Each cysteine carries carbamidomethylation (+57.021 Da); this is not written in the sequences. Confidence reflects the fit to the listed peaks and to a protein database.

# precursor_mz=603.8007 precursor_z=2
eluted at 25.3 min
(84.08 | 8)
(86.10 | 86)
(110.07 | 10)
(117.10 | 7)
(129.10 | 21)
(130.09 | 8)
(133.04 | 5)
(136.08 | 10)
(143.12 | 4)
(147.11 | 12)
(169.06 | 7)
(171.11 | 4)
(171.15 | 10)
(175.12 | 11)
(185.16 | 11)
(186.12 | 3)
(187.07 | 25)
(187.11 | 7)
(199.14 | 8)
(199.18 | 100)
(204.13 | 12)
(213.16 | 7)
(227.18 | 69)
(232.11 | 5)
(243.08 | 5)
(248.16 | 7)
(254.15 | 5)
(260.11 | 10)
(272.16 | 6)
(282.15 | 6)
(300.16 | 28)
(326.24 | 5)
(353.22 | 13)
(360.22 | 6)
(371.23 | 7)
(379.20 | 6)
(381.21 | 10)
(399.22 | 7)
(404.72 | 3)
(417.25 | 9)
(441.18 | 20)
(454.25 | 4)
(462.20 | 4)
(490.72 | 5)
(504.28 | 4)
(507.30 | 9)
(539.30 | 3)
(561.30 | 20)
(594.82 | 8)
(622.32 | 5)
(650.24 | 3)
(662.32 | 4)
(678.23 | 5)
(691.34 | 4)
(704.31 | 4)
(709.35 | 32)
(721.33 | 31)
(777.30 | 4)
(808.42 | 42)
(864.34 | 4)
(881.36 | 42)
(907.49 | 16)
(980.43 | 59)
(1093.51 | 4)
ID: IIVCCGSGGVGK, probability 99%
Formula: C49H87N15O16S2
Theoretical neutral mass: 1205.5897 Da
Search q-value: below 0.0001
Protein match: Anion-transporting ATPase (FRAAL6549, Q0RBL2)
Location: 114-125
Protein's organism: Frankia alni
Neutral mass: 1205.587 Da
Peaks accounted for:
- 84.08: imm. K-NH3
- 86.10: imm. L/I
- 129.10: y_1-H2O
- 130.09: y_1-NH3
- 133.04: imm. C(cam)
- 147.11: y_1
- 185.16: internal IV-CO
- 186.12: y_2-H2O
- 187.11: y_2-NH3
- 199.18: a_2
- 204.13: y_2
- 213.16: internal IV
- 227.18: b_2
- 232.11: internal VC-CO
- 260.11: internal VC
- 326.24: b_3
- 360.22: y_4
- 417.25: y_5
- 441.18: y_9++
- 490.72: y_10++
- 504.28: y_6
- 561.30: y_7
- 721.33: y_8
- 864.34: y_9-NH3
- 881.36: y_9
- 980.43: y_10
- 1093.51: y_11
Looks chimeric with: EGLVVSDKMTK (2+, m/z 603.82): b_2 187.07, y_2 248.16, b_3 300.16, y_3 379.20, b_4 399.22, y_4 507.30, y_5 622.32, y_6 709.35, y_7 808.42, y_8 907.49

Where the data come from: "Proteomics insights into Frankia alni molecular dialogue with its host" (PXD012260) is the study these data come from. Material from Frankia alni ACN14a was analysed. Protease used: trypsin. What were the spectra measured on? Q Exactive.